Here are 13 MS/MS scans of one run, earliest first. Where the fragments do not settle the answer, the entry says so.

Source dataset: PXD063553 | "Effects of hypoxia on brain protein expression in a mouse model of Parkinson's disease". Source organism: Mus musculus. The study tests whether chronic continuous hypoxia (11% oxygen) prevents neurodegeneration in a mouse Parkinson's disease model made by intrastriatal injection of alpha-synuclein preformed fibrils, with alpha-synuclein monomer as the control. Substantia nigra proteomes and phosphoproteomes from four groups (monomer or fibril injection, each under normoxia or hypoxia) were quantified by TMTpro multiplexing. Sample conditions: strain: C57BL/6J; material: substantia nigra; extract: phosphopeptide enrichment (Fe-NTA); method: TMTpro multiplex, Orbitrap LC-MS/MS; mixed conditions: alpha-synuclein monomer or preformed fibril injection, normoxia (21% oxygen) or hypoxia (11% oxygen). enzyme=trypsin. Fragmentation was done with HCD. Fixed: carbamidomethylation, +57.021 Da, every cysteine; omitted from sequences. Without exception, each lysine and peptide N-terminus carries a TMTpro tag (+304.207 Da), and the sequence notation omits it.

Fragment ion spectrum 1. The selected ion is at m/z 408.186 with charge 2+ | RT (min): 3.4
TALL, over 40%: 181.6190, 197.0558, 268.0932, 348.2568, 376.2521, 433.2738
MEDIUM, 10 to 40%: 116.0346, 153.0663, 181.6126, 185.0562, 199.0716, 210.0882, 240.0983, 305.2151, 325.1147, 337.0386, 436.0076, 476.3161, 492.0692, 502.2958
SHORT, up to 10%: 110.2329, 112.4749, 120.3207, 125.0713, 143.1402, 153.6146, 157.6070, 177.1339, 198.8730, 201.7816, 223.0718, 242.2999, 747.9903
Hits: not identified

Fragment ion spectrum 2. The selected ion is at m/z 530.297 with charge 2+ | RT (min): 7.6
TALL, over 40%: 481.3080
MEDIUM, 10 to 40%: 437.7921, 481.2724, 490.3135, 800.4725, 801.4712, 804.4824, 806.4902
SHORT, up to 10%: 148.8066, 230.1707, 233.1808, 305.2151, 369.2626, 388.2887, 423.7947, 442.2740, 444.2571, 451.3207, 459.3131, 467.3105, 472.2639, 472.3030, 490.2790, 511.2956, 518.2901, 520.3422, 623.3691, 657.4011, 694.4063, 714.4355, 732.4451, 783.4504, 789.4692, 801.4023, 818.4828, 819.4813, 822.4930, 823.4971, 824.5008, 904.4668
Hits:
1. HSSTPAR (45%)
Peak annotations: intact tag at 305.2151; b1 at 442.2740; y4 at 444.2571; b2-18 at 511.2956

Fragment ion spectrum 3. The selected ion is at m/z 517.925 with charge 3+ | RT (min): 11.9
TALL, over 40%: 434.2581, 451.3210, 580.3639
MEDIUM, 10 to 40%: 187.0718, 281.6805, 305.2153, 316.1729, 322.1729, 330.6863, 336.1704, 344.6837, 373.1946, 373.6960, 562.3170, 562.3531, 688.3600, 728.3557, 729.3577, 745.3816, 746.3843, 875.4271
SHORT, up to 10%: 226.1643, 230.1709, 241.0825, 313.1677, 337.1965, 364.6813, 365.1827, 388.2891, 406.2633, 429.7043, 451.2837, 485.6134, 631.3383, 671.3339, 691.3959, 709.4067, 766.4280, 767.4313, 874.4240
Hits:
1. EQS(+79.97)GGEEK (99%)
Chemical formula: C49[13C]14H105N12[15N]4O26P
Matched intensity: 59%
Bond coverage: 6 of 7
Peak annotations: int GE at 187.0718; y1^2+ at 226.1643; y2-18^2+ at 281.6805; intact tag at 305.2153; a1 at 406.2633; b1 at 434.2581; y1 at 451.3210; b2 at 562.3170; y2-18 at 562.3531; y2 at 580.3639; b3-98 at 631.3383; b4-98 at 688.3600; y3-18 at 691.3959; y3 at 709.4067; b5-98 at 745.3816; y4 at 766.4280; b6-98 at 874.4240

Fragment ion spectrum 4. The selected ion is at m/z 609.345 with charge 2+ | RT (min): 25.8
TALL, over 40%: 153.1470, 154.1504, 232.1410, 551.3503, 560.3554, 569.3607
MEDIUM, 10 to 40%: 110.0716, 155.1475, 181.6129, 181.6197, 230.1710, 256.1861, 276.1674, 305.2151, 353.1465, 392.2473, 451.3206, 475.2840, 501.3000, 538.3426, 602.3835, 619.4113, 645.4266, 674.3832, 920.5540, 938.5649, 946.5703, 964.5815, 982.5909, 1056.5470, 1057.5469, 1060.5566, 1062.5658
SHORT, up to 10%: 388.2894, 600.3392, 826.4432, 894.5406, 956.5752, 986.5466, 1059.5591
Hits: no confident match

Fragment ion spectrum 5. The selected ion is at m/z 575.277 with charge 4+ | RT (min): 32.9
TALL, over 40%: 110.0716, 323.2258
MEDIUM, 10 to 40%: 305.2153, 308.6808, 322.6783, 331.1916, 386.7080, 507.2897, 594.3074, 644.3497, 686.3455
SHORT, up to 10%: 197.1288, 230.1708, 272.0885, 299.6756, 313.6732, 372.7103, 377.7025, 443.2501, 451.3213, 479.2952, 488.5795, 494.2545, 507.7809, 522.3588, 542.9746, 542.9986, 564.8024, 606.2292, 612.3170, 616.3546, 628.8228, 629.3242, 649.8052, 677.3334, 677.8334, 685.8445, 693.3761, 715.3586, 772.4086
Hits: no confident match

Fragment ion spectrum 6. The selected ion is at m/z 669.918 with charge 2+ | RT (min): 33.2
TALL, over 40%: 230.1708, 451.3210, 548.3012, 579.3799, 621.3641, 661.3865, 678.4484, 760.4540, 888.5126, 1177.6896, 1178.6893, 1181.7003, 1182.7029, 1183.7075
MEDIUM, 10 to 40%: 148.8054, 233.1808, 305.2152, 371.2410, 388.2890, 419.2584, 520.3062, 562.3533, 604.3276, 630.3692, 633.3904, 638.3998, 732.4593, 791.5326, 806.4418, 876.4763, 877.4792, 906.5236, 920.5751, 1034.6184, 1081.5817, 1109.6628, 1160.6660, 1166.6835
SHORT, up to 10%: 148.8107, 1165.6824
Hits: not identified

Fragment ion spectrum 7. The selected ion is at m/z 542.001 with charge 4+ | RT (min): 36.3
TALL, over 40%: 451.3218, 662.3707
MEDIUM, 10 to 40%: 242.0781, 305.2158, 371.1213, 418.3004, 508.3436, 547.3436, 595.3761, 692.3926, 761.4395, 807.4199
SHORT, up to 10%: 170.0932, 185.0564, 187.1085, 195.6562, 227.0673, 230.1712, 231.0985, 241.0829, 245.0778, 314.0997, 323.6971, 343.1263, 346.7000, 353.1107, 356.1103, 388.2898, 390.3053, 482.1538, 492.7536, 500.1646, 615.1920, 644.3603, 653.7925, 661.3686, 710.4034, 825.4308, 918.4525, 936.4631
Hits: no peptide assigned

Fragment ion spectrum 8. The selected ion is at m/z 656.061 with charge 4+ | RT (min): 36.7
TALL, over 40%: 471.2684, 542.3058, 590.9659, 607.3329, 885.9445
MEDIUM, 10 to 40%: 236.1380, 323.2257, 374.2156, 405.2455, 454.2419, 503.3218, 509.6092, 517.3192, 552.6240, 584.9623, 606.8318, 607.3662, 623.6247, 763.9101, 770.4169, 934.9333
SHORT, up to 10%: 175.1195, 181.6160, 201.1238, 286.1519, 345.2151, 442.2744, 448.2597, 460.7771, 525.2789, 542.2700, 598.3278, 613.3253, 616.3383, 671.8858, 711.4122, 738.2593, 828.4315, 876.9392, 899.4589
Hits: none found

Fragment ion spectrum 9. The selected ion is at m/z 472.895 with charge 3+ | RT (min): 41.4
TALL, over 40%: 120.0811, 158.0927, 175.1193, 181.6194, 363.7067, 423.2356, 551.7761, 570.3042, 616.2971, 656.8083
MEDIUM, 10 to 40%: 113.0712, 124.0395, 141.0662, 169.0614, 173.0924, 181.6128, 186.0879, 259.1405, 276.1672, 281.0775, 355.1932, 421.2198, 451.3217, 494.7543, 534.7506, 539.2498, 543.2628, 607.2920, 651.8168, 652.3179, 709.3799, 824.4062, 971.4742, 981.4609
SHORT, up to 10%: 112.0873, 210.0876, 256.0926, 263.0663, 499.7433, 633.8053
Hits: unidentified

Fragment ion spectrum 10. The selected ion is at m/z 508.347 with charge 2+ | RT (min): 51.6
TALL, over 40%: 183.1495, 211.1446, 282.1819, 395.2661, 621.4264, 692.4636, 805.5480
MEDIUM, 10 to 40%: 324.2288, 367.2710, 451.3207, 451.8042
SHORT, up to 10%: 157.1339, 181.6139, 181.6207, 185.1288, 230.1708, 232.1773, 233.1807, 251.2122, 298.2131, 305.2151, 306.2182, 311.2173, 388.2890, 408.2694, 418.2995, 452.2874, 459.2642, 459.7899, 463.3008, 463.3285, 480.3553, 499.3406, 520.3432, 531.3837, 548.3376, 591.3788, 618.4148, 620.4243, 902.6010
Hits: unassigned

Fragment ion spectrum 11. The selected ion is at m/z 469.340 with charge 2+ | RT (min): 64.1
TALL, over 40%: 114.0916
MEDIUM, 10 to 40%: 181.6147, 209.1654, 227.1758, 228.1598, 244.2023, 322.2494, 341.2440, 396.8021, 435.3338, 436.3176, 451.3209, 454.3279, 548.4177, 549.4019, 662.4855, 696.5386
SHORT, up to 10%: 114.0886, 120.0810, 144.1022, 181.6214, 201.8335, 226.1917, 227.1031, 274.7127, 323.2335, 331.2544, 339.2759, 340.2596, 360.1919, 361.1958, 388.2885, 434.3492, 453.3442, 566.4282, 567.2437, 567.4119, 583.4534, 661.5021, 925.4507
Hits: none found

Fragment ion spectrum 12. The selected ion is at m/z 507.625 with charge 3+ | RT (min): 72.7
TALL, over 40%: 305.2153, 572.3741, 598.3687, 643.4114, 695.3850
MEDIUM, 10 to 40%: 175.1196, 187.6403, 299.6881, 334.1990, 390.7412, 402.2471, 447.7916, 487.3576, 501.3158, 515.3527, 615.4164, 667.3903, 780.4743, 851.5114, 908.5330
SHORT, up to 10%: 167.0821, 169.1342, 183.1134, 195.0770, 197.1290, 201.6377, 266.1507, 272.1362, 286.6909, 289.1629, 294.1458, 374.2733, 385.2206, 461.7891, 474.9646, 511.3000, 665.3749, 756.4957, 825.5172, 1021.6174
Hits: unassigned

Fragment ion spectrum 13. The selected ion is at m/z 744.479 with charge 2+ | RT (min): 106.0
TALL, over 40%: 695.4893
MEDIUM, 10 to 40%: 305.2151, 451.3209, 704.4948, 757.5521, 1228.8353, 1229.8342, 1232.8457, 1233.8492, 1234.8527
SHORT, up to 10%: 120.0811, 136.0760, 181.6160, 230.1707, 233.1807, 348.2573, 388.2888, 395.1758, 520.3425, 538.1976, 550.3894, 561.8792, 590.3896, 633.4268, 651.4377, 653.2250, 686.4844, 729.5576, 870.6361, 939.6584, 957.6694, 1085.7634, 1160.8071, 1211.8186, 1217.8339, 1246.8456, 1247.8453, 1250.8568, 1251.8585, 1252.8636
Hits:
1. ILLLS(+79.97)LK (10%)
2. LLLLS(+79.97)IK (10%)
3. LLLIS(+79.97)LK (10%)
4. LLILS(+79.97)LK (10%)
Leucine and isoleucine cannot be told apart here.
Peak annotations under the best match: intact tag at 305.2151; y1 at 451.3209; y3-98 at 633.4268; prec-98^2+ at 695.4893; a4 at 729.5576; b4 at 757.5521; b6-98 at 939.6584